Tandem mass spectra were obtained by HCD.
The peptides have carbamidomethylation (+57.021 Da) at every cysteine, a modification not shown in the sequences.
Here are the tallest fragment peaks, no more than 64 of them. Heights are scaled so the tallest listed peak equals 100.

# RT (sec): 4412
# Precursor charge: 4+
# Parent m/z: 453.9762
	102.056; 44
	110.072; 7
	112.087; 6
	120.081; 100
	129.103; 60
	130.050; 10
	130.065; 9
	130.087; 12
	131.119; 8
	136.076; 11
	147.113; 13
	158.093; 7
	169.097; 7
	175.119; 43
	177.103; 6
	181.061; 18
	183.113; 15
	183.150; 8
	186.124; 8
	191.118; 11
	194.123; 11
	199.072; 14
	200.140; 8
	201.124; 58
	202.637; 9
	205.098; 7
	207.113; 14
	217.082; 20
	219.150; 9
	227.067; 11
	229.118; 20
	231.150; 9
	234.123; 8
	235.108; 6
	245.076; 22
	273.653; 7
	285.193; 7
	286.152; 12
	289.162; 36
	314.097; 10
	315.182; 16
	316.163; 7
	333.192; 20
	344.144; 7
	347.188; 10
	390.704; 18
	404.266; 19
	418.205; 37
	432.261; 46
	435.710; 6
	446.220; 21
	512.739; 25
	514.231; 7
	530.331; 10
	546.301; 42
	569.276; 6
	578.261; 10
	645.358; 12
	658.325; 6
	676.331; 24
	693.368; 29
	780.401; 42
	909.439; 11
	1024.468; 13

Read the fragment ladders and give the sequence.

A neutral mass of 1811.876 Da follows from the precursor at m/z 453.9762 with charge 4+.

Beginning at water plus a proton (19.018), read the y ions from the C-terminus:
y1 175.119: +156.101 = R
y2 289.162: +114.043 = N
y3 418.205: +129.043 = E
y4 546.301: +128.096 = K
y5 693.368: +147.067 = F
y6 780.401: +87.033 = S
y7 909.439: +129.038 = E
y8 1024.468: +115.029 = D
Last y -> MH+ (whole peptide): 788.41 = an unassigned stretch

The b-ion series, read from the N-terminus, with a start of 1.007 (one proton):
b2 186.124: +185.117 = a gap consistent with G + K
b3 333.192: +147.068 = F
b4 432.261: +99.069 = V
b6 676.331: +244.070 = a gap consistent with D + E, or M(+15.99) + P

Across the two ladders, b 676.331 to the complement of y 1024.468: 113.09 = L/I

Putting the steps together: (185.117 Da)FV(244.070 Da)LDESFKENR. This is not a full sequence. L is written for L/I.

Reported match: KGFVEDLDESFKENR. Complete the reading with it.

185.117 Da is KG, whose residues add up to 185.116.
244.070 Da is ED, whose residues add up to 244.070.
The whole peptide comes to 1811.869 Da, against 1811.876 measured.

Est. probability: 0.99
Ion assignments: {"imm. E": 102.056, "imm. R-NH3": 112.087, "imm. F": 120.081, "y1-NH3": 158.093, "b2-NH3": 169.097, "y1": 175.119, "int. GF-CO": 177.103, "b2": 186.124, "int. ES-H2O": 199.072, "int. VE-CO": 201.124, "int. GF": 205.098, "int. SF-CO": 207.113, "int. ES": 217.082, "int. ED-H2O": 227.067, "int. VE": 229.118, "int. SF": 235.108, "int. ED": 245.076, "y4++": 273.653, "y2": 289.162, "b3-H2O": 315.182, "b3-NH3": 316.163, "b3": 333.192, "int. VED": 344.144, "y5++": 347.188, "y6++": 390.704, "a4": 404.266, "y3": 418.205, "b4": 432.261, "y7-H2O++": 446.220, "y8++": 512.739, "y4": 546.301, "y9++": 569.276, "b6-H2O": 658.325, "b6": 676.331, "y5": 693.368, "y6": 780.401, "y7": 909.439, "y8": 1024.468}